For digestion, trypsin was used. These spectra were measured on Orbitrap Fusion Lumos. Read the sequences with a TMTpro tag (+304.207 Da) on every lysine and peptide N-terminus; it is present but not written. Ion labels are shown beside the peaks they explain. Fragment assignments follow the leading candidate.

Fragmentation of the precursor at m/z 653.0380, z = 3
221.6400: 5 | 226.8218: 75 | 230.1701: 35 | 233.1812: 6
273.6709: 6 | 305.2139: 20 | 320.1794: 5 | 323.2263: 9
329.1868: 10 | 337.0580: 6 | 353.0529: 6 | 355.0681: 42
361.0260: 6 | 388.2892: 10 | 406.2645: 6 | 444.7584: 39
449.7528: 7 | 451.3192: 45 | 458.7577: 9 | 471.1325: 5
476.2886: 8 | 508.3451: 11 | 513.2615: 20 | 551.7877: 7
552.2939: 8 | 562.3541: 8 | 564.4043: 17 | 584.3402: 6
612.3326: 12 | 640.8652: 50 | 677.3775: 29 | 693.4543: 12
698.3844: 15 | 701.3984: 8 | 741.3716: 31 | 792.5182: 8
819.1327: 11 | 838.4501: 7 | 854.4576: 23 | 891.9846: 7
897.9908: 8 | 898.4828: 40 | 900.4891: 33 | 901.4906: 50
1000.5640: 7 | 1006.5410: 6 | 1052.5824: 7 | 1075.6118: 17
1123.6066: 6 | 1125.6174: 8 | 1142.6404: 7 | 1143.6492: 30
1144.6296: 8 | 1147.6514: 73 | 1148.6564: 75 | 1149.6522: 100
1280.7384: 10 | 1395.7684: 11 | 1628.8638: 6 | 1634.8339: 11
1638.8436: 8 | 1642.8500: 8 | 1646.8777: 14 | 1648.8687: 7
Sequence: no reliable match
Precursor neutral mass: 1956.092 Da